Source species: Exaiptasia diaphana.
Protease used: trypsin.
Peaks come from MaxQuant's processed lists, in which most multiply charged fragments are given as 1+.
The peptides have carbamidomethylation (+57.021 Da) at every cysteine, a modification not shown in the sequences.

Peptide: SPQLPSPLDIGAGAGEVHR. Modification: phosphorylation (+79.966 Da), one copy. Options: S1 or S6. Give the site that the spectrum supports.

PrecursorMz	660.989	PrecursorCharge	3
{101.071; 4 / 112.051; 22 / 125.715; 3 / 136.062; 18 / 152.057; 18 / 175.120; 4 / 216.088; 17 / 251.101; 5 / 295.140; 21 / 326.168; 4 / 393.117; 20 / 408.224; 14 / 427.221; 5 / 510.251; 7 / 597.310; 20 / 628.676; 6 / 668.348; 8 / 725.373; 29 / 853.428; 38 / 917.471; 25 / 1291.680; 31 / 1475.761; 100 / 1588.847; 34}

It sits on S1: S[Phospho]PQLPSPLDIGAGAGEVHR. Compatible with b3 at 393.117, y15 at 1475.761 and y16 at 1588.847: S1. Not compatible: S6.

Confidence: 99%
Fragment ions:
m/z 101.071: imm. Q
m/z 175.120: y1
m/z 295.140: b3-H3PO4
m/z 326.168: y6-NH3++
m/z 393.117: b3
m/z 408.224: b4-H3PO4
m/z 427.221: y9++
m/z 597.310: y5
m/z 668.348: y6
m/z 725.373: y7
m/z 853.428: y9
m/z 917.471: b9-H3PO4
m/z 1291.680: y13
m/z 1475.761: y15
m/z 1588.847: y16